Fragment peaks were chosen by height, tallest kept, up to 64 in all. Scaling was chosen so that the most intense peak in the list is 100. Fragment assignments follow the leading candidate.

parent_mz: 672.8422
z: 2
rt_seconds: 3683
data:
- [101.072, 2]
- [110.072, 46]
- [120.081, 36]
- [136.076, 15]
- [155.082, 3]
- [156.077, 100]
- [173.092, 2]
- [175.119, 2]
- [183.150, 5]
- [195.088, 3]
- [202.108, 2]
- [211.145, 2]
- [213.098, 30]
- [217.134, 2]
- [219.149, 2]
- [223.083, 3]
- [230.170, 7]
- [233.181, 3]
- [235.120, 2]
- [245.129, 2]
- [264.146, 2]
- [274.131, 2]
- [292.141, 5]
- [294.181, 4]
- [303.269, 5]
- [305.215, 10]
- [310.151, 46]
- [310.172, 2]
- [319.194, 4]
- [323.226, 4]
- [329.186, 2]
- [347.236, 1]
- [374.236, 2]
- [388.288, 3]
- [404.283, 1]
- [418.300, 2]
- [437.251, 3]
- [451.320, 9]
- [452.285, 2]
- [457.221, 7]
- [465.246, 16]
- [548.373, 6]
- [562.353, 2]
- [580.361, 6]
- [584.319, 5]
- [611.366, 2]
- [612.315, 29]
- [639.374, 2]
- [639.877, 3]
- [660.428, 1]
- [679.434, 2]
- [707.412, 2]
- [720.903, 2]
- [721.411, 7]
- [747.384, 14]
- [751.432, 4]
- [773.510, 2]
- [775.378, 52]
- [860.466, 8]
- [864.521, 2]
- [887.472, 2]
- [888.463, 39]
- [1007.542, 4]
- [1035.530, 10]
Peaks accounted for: 156.08 y1 +H, 213.10 y2 +G, 310.15 y3 +P, 457.22 y4 +F, 465.25 b1 +(+304.21)-C(+57.02), 612.32 b2 +F, 775.38 b3 +Y, 888.46 b4 +L, 1035.53 b5 +F, 195.09 y2-H2O, 292.14 y3-H2O, 437.25 a1, 584.32 a2, 747.38 a3, 860.47 a4, 1007.54 a5, 155.08 int. PG, 217.13 int. FP-CO, 245.13 int. FP, 110.07 imm. H, 120.08 imm. F, 136.08 imm. Y, 305.22 intact tag
Peptide: (+304.21)-C(+57.02)FYLFPGH - 0.99
Modified residues: a TMTpro tag on the N-terminus and carbamidomethylation on C1; Elemental formula: C59[13C]7H90N12[15N]2O14S; Monoisotopic mass: 1343.6657 Da; Mass error: +3.1 ppm; Intensity explained: 80%; Backbone bonds with an ion: 7 of 7; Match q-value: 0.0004; Source protein: Caspase-1 (CASP1, P29466); Precursor neutral mass: 1343.670 Da; Stretches of unproven order: none

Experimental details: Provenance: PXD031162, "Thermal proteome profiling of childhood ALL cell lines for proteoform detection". The sample derives from Homo sapiens. Conditions of this sample: material: cells; health: childhood B cell precursor acute lymphoblastic leukemia; extract: soluble protein after heat treatment; fraction: 55. The protein sample was treated with trypsin for digestion. Which instrument and fragmentation? Q Exactive HF and HCD.